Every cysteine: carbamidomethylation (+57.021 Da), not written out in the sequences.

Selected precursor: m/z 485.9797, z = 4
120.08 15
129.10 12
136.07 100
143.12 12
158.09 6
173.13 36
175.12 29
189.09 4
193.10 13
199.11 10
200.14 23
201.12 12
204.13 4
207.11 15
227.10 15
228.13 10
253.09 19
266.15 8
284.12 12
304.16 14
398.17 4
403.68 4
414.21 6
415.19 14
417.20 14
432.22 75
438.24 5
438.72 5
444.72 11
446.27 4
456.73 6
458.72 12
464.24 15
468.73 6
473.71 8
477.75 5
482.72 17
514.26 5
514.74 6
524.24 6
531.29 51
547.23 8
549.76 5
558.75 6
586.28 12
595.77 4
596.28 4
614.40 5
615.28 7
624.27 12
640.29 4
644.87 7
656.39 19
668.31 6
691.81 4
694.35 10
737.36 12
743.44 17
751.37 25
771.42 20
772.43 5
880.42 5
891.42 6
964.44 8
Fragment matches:
- y1, 175.12
- y2, 304.16
- y3, 432.22
- y4, 531.29
- y4(2+), 266.15
- y5, 694.35
- y6, 751.37
- y7, 880.42
- b2, 253.09
- b4, 547.23
- b7(2+), 417.20
- b8, 964.44
- b8(2+), 482.72
- b10(2+), 595.77
- b11(2+), 624.27
- y1-NH3, 158.09
- y3-H2O, 414.21
- y3-NH3, 415.19
- y4-NH3, 514.26
- b8-H2O(2+), 473.71
- b11-H2O(2+), 615.28
- int PE-CO, 199.11
- int VQ-CO, 200.14
- int PE, 227.10
- int VQ, 228.13
- int PEG, 284.12
- F immonium, 120.08
- Y immonium, 136.07
Sequences that fit: {"HDFFKSAMPEGYVQER": "near certain"}
Mods: none
Error: +0.5 ppm
Share of listed intensity explained: 62%
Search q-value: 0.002
Protein's organism: Aequorea victoria
Residues the ladder does not order: H1-D2, K5-A7

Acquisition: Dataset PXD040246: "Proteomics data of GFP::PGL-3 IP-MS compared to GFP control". The analysed material came from Caenorhabditis elegans. Cleaved with trypsin. The peptide ions were fragmented by HCD; the mass spectrometer was Orbitrap Exploris 480.